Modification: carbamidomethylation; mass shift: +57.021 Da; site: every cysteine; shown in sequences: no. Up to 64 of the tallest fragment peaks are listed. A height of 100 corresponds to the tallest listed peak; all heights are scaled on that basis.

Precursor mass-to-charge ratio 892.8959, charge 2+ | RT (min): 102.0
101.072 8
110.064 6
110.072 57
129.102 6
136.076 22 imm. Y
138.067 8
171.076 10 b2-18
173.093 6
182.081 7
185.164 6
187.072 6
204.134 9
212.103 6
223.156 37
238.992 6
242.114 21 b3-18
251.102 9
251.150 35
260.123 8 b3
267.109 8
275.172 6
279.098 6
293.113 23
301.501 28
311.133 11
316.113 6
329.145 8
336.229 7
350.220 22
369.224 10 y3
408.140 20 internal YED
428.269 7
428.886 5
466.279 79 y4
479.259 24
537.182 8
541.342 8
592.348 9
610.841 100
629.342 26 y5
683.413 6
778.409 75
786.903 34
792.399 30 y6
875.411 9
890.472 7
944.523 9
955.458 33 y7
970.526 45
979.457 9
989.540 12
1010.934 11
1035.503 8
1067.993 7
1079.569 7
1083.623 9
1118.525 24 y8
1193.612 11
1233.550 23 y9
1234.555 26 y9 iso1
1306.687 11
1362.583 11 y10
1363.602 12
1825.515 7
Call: STAYEDYYYYPPPR 99%
Precursor error: +2.4 ppm; Species: Gallus gallus

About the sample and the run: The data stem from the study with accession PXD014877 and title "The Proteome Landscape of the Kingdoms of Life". Sample conditions: organism: Gallus gallus; fraction: high-pH fraction 7. Digestion: trypsin. Instrument = Q Exactive; fragmentation = HCD.